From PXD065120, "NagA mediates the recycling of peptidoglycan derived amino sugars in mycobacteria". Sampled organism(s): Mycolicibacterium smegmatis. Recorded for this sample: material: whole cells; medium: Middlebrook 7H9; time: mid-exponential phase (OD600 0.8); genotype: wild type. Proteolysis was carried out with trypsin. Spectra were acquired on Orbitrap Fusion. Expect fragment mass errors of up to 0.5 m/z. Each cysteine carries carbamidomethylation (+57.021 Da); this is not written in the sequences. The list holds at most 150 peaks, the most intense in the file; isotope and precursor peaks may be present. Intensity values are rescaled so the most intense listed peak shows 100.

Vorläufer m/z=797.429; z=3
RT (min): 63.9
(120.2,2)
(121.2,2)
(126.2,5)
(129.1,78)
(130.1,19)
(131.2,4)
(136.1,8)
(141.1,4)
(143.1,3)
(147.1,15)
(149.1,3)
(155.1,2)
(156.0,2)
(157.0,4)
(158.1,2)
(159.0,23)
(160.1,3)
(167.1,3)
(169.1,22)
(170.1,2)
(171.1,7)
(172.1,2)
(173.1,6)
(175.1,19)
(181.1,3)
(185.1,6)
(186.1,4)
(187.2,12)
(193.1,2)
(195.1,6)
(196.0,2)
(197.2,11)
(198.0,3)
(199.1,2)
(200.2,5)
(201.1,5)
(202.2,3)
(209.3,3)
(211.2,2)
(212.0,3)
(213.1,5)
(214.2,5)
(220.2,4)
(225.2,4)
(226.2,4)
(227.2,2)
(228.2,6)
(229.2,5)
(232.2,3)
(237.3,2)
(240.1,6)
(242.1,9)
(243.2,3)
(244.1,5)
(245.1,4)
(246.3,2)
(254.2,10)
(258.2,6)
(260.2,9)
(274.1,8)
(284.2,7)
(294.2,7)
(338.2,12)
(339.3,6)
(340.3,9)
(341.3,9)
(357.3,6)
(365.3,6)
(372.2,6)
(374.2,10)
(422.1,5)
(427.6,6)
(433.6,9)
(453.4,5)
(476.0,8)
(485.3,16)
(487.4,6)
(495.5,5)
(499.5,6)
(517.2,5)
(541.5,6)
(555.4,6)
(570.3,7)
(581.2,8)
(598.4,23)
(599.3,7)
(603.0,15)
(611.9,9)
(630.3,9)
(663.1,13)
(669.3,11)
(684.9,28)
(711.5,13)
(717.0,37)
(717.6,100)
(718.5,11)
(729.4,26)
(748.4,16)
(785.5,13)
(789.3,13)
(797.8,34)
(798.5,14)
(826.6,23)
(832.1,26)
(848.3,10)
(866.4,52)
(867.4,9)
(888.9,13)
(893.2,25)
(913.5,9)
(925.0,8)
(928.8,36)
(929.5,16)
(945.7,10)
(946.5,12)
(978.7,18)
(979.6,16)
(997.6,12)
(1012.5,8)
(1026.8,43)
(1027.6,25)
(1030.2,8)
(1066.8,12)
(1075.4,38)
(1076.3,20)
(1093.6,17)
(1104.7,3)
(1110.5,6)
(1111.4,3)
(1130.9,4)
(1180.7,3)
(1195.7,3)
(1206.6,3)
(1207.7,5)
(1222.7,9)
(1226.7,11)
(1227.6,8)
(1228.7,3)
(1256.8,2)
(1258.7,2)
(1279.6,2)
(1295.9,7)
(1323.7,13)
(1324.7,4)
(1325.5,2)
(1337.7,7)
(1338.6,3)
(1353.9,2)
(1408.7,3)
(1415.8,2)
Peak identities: [(129.1, "y1-H2O+"), (1026.8, "y18++"), (1075.4, "y19++"), (717.0, "y19+++"), (928.8, "y16++"), (684.9, "y18+++"), (729.4, "y6+"), (893.2, "y15++"), (826.6, "y7+"), (159.0, "W immonium"), (598.4, "y5-NH3+"), (147.1, "y1+"), (888.9, "b16++"), (374.2, "y3+"), (260.2, "y2+"), (242.1, "b2+"), (1012.5, "y8+"), (599.3, "y5-NH3+ isotope"), (487.4, "y4+"), (225.2, "b2-NH3+")]
Proposed peptide: IKPPVAGGSNRDWWPNQLNLK [very high]
Molecular formula: C109H168N32O29 | Theoretical neutral mass: 2389.2655 Da | Protein: Catalase-peroxidase 1 (katG1, A0R609) | Residues: 32-52 | Taxon: Mycolicibacterium smegmatis | Precursor neutral mass: 2389.265 Da